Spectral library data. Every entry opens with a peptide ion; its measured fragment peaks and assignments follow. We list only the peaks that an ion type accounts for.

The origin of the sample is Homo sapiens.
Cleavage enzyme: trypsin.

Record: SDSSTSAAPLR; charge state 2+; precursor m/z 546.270
(889.477 3579) (y9), (871.463 1063) (y9-H2O), (802.442 4689) (y8), (715.407 7221) (y7), (707.292 568) (b8), (697.409 561) (y7-H2O)
(614.357 9999) (y6), (537.271 1123) (prec-H2O^2), (527.327 8725) (y5), (456.293 3225) (y4), (385.257 2275) (y3), (368.228 776) (y3-NH3)
(359.114 1476) (b4-H2O), (349.204 896) (y7-H2O^2), (272.088 1660) (b3-H2O), (271.175 579) (y2-NH3)
Probability: 99%

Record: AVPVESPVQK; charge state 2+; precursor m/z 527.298
(883.486 9999) (y8), (786.421 3669) (y7), (687.367 5776) (y6), (662.345 267) (b7-H2O), (558.326 2077) (y5), (471.287 2092) (y4)
(453.280 297) (y4-H2O), (393.721 610) (y7^2), (275.168 316) (y2), (258.143 467) (y2-NH3), (197.129 565) (VP internal)
Probability: 99%

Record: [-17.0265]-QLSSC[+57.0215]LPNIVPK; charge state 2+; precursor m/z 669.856
(996.484 762) (b9), (940.528 2268) (y8), (780.494 2129) (y7), (672.300 1167) (b6), (667.413 9999) (y6), (559.221 835) (b5)
(541.209 1893) (b5-H2O), (424.253 2337) (PNIV internal), (399.188 818) (b4), (381.173 1445) (b4-H2O), (343.234 1197) (y3), (325.185 2185) (LPN internal)
(312.156 1711) (b3), (244.163 1315) (y2)
Probability: 99%

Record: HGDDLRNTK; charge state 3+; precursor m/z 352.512
(918.463 1238) (y8), (900.448 484) (y8-H2O), (808.366 3027) (b7), (790.355 1390) (b7-H2O), (746.421 498) (y6), (694.327 2016) (b6)
(677.292 605) (b6-NH3), (631.386 5234) (y5), (518.303 1103) (y4), (501.276 1241) (y4-NH3), (500.287 601) (y4-H2O), (431.219 1177) (y7^2)
(425.141 9999) (b4), (407.126 619) (b4-H2O), (384.234 1213) (LRN internal), (310.111 1697) (b3), (292.102 658) (b3-H2O)
Probability: 99%